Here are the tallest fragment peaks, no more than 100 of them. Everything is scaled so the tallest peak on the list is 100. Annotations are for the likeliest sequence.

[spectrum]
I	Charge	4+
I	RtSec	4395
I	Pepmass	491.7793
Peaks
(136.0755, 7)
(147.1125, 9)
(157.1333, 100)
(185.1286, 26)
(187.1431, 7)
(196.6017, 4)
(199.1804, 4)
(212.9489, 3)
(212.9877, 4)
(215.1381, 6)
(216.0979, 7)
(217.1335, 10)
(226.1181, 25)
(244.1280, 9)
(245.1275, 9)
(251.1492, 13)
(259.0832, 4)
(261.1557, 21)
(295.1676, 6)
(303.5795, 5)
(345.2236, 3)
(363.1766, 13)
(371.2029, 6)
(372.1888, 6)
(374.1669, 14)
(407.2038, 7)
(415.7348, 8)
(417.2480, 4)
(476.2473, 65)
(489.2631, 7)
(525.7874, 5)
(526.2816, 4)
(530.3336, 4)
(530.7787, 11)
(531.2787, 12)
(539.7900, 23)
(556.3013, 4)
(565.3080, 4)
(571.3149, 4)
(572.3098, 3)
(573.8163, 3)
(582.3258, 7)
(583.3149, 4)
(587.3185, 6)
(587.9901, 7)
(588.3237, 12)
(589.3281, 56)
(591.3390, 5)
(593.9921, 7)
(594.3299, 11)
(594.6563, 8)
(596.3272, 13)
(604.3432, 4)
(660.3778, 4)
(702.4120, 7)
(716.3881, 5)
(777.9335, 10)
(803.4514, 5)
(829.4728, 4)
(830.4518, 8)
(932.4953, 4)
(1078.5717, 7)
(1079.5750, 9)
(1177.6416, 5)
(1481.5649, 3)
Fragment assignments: 147.1125 y1, 157.1333 a2, 185.1286 b2, 187.1431 int TL-CO, 215.1381 int TL, 216.0979 int SQ, 217.1335 int PF-CO, 226.1181 int PQ, 244.1280 y2-NH3, 245.1275 int PF, 251.1492 int HL, 261.1557 y2, 295.1676 y5²⁺, 363.1766 int PQH, 371.2029 y3-H2O, 372.1888 y3-NH3, 374.1669 int PFE, 476.2473 y4, 531.2787 y9-H2O²⁺, 571.3149 y5-H2O, 572.3098 y5-NH3, 589.3281 y5, 593.9921 y15³⁺, 594.3299 y15³⁺ iso1, 660.3778 b6, 702.4120 y6, 777.9335 y13²⁺, 803.4514 y7, 932.4953 y8, 1079.5750 y9
Candidate: ALPQHLKPFETLLSQNK
Confidence: 0.99
Formula: C90H146N24O25
Theoretical neutral mass: 1963.0891 Da
Precursor error: -0.5 ppm
Intensity explained: 69%
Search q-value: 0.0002
Order taken from the database: A1-L2, P3-Q4, H5-L6, K7-P8, S14-Q15

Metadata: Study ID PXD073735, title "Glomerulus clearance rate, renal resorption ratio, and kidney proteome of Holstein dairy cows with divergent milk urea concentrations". This one is from Bos taurus. The sample: strain: German Holstein; material: kidney cortex and medulla; medium: total mixed ration, 15% crude protein. The proteins were cleaved with trypsin. The instrument used was Q Exactive HF.